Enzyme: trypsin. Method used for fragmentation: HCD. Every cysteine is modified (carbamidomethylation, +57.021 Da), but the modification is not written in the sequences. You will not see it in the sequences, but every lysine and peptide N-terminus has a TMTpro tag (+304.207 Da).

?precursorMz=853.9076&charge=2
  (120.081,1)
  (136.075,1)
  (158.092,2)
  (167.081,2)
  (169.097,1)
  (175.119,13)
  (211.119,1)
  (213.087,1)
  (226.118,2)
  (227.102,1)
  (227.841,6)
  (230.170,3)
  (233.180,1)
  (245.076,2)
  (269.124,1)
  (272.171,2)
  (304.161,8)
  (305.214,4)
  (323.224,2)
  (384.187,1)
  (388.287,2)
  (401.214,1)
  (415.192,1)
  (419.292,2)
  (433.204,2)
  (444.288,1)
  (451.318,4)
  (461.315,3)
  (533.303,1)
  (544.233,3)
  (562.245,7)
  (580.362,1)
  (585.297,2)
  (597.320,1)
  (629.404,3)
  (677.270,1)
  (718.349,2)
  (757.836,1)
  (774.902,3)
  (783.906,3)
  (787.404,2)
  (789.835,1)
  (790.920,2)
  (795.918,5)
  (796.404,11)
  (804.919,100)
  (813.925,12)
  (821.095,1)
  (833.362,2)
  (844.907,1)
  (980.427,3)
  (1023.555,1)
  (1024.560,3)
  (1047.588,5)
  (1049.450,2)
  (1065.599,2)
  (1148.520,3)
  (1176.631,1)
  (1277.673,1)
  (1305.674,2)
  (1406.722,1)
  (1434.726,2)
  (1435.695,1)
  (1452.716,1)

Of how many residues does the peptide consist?
Residue count: 11.

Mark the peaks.
| m/z | ion |
|---|---|
| 175.119 | y1 +R |
| 304.161 | y2 +E |
| 433.204 | y3 +E |
| 562.245 | y4 +E |
| 677.270 | y5 +D |
| 833.362 | y7 +GV |
| 980.427 | y8 +F |
| 461.315 | b1 +R |
| 158.092 | y1-NH3 |
| 415.192 | y3-H2O |
| 544.233 | y4-H2O |
| 1049.450 | y9-H3PO4 |
| 1148.520 | y10-H3PO4 |
| 629.404 | b3-H3PO4 |
| 1047.588 | b7-H3PO4 |
| 1176.631 | b8-H3PO4 |
| 1305.674 | b9-H3PO4 |
| 1434.726 | b10-H3PO4 |
| 804.919 | p-H3PO4++ |
| 844.907 | p-H2O++ |
| 245.076 | DE internal |
| 120.081 | imm F |
| 305.214 | cleaved tag |

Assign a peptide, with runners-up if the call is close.
RVS(ph)FGVDEEER
How sure: near certain

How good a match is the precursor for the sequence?
Theoretical m/z = 853.9071, thus error = +0.5 ppm.

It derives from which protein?
MICOS complex subunit MIC25 (CHCHD6, Q9BRQ6), residues 11 to 21.

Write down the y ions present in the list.
y1, y2, y3, y4, y5, y7 and y8.

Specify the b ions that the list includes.
b1.